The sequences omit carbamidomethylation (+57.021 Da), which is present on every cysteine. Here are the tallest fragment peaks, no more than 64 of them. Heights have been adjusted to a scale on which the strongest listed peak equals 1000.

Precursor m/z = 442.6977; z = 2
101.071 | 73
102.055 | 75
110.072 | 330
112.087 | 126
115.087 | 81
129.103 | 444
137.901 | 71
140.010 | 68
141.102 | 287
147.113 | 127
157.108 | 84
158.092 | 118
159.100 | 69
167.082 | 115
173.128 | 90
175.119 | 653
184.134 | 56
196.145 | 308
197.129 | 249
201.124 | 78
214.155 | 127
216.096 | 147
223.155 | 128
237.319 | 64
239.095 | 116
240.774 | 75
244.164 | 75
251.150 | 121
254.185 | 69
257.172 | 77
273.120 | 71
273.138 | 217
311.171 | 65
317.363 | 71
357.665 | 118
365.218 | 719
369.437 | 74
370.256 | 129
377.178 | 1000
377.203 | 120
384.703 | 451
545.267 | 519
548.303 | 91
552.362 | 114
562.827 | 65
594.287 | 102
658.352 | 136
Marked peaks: 101.071 = a1 | 112.087 = immonium R-17 | 157.108 = y1-18 | 158.092 = y1-17 | 175.119 = y1 | 214.155 = a2 | 273.120 = y2-17 | 273.138 = y5-98(2+) | 311.171 = b3-98 | 377.178 = y3 | 545.267 = y5-98 | 658.352 = y6-98
Candidate sequences:
1. QLS(+79.97)VSDR: very high, 99%
PTMs: phosphorylation on S3
Calculated monoisotopic mass: 883.3801 Da
Precursor mass error: +0.9 ppm
Bonds covered: 2 of 6
Residues whose order the peaks leave open: Q1-V4, S5-D6

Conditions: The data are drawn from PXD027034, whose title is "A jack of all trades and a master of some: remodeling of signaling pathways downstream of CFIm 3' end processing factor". Sample: Homo sapiens. Experimental condition: material: cultured cells (cell line). MS used: Q Exactive HF.